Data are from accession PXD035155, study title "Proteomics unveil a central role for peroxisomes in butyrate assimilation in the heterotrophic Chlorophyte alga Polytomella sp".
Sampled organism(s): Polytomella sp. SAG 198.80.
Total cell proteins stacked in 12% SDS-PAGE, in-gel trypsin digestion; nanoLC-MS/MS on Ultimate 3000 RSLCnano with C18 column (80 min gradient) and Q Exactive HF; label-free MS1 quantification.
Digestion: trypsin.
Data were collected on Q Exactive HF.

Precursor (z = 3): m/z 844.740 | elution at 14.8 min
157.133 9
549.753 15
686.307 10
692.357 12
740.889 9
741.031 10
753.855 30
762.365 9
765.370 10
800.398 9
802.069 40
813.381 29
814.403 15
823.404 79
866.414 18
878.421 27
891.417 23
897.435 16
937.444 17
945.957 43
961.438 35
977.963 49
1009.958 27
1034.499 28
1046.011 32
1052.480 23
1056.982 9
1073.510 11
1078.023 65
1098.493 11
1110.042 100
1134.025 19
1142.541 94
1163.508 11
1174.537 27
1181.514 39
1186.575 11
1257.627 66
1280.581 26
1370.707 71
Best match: AIESITLDREEIHM(ox)KDDM(ox)TPR (90%)
Formula: C104H174N30O39S2
Calculated mass: 2531.1996 Da
Intensity explained: 42%
Cleavages seen: 4 of 20
Order taken from the database: A1-I2, E3-I5, T6-E11, H13-R21
Labelled peaks:
1142.541,y19-64^2+
823.404,parent-64^3+
1370.707,b12
1257.627,b11
977.963,y16-64^2+
961.438,y8-64
1174.537,y19^2+
1009.958,y16^2+
814.403,y7-64
1098.493,y9-64
686.307,y6-64
157.133,a2